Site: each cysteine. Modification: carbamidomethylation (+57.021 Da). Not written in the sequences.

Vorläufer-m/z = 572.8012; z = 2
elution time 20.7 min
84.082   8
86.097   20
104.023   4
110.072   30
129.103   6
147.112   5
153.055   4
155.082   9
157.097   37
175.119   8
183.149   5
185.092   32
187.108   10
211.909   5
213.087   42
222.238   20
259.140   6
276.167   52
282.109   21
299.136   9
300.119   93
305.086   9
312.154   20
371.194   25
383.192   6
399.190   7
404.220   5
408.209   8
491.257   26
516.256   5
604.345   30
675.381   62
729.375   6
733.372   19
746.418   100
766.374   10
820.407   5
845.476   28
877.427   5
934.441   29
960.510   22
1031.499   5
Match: SPDVAAISQTR [secure, 99%]
Modifications: none
Calculated mass: 1143.5884 Da
From protein: laccase (SMACR_06098, A0A8S8ZT16)
Residues: 491-501
Neutral mass: 1143.588 Da
Ion assignments: 86.097 immonium L/I; 157.097 a2; 175.119 y1; 185.092 b2; 213.087 internal PD; 259.140 y2-17; 276.167 y2; 282.109 b3-18; 300.119 b3; 312.154 internal PDV; 371.194 a4; 383.192 internal PDVA; 399.190 b4; 404.220 y3; 491.257 y4; 604.345 y5; 675.381 y6; 746.418 y7; 845.476 y8; 960.510 y9

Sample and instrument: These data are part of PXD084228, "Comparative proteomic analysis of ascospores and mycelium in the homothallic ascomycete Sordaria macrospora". The biological source of the sample is Sordaria macrospora. The sample: genotype: wild type; medium: SWG medium. The enzyme used for digestion was trypsin. Fragmentation was carried out by HCD, with Q Exactive HF as the instrument.